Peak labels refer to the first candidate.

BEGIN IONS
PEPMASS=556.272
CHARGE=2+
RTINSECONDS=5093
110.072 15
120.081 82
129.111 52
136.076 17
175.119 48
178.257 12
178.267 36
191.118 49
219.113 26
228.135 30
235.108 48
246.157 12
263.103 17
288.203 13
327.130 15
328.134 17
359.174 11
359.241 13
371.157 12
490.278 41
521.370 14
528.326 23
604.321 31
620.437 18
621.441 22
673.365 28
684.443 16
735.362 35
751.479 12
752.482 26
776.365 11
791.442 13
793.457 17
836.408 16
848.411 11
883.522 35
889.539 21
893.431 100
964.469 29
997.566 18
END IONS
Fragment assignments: 175.119 is y1 +R; 490.278 is y4 +PAF; 604.321 is y5 +N; 735.362 is y6 +M; 836.408 is y7 +T; 893.431 is y8 +G; 964.469 is y9 +A; 219.113 is b2 +FA; 359.174 is b4-H2O; 191.118 is a2; 120.081 is immonium F
Proposed sequence: FAGTMNPAFR
How sure: 99%
Modified residues: none
Cleavages seen: 7 of 9
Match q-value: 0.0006
Stretches of unproven order: P7-F9

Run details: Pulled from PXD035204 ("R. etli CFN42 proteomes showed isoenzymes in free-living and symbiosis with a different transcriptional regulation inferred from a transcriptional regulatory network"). Organism(s): Rhizobium etli CFN 42. Comparative proteomics of Rhizobium etli CFN42 grown free-living for 6 h in ammonium-succinate minimal medium versus bacteroids isolated from Phaseolus vulgaris nodules at 18 days post-inoculation. Protein profiles were used to identify condition-specific isoenzymes and to infer transcriptional regulatory networks for each state. Digested with trypsin. Acquisition details: instrument LTQ, fragmentation HCD.